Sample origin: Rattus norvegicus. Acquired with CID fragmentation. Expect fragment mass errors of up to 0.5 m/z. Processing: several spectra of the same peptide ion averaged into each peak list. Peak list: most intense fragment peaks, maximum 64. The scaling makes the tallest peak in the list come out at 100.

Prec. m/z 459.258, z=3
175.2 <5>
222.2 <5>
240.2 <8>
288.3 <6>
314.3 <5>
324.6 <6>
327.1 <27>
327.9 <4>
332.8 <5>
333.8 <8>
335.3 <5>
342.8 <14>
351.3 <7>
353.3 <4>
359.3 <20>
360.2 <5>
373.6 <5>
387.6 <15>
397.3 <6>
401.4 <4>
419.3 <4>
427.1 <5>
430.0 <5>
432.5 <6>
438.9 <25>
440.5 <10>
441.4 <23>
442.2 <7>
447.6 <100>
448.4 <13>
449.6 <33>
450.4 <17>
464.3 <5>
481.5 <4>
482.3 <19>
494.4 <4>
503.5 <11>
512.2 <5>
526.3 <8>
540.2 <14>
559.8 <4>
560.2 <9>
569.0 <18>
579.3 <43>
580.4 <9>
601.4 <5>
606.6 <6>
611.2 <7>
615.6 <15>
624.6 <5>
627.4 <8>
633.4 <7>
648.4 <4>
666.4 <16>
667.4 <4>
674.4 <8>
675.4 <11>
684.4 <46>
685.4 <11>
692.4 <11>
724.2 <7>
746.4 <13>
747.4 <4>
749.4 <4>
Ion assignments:
397.3: y3 +LHK
526.3: y4 +E
627.4: y5 +T
684.4: y6 +G
342.8: y6 2+
447.6: y8 2+ +PL
569.0: y10 2+ +LE
240.2: b2 +Q(-17.03)K
353.3: b3 +L
482.3: b4 +E
579.3: b5 +P
692.4: b6 +L
749.4: b7 +G
615.6: b11 2+
438.9: y8-H2O 2+
503.5: y9-H2O 2+
464.3: b4-H2O
580.4: b5 13C
685.4: y6 13C
Best hit: Q(-17.03)KLEPLGTELHK
Probability correct: 99%
Mods: cyclisation to pyroglutamate on Q1; Elemental formula: C62H102N16O19; Monoisotopic mass: 1374.7507 Da; Protein's organism: Rattus norvegicus